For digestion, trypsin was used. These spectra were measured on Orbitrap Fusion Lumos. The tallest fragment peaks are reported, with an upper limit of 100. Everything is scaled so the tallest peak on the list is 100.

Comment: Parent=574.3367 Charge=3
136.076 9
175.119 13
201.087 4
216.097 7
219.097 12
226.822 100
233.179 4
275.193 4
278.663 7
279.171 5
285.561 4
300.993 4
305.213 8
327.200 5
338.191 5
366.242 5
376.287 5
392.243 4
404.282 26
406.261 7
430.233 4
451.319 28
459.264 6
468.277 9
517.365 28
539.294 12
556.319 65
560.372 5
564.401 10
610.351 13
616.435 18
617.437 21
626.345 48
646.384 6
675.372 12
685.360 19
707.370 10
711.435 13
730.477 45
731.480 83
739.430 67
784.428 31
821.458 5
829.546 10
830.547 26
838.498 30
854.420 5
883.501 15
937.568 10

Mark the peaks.
imm(Y) at 136.076, y1 at 175.119, y5²⁺ at 278.663, intact tag at 305.213, b1 at 406.261, y4 at 459.264, y5-NH3 at 539.294, y5 at 556.319, b3 at 626.345, y6 at 685.360, a4 at 711.435, b4 at 739.430, y7 at 784.428, b5 at 838.498, y8 at 883.501, b6 at 937.568

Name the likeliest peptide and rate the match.
(tmtpro)-TYGLVVVEPGNLR [0.99]

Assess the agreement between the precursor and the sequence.
Theoretical m/z 574.3354; mass error +2.2 ppm.